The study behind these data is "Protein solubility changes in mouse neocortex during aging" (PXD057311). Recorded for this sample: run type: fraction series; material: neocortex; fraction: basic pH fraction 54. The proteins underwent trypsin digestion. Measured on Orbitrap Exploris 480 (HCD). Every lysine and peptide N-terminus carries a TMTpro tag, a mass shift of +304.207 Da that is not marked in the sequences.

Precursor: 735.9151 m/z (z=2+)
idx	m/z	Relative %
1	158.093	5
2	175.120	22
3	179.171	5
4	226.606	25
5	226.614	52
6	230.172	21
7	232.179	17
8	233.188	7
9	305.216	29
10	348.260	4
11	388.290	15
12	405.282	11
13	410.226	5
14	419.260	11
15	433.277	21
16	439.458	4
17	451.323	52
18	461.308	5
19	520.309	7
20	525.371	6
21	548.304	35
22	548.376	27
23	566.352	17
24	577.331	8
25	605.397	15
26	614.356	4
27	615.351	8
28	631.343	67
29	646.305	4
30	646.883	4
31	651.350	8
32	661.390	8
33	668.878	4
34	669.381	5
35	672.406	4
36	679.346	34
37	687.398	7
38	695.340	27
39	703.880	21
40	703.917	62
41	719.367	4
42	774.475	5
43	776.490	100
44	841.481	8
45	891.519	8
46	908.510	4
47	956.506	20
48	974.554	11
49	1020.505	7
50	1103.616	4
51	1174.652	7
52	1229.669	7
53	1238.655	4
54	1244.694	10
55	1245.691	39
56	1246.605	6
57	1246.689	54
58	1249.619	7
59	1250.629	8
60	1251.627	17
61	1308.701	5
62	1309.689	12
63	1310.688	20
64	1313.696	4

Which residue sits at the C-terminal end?
It is lysine (K).

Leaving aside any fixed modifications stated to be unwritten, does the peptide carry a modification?
Yes, record oxidation on M2.

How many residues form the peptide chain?
Peptide length = 7 residues.

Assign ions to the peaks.
305.22  cleaved tag
405.28  a1
433.28  b1
451.32  y1
566.35  y2
631.34  b3-CH4SO
695.34  b3
703.92  prec-CH4SO(2+)
776.49  y4
841.48  b5-CH4SO
891.52  y5
956.51  b6-CH4SO
974.55  y6-CH4SO
1020.51  b6

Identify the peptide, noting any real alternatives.
QM(+15.99)DPLDK
Assignment confidence: firm, 99%
Also possible: nothing close

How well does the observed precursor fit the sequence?
We calculate m/z 735.9095, so the error is +7.6 ppm.

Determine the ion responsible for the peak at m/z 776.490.
m/z 776.490 is labelled y4, which refers to the last 4 residues (PLDK), charge 1+.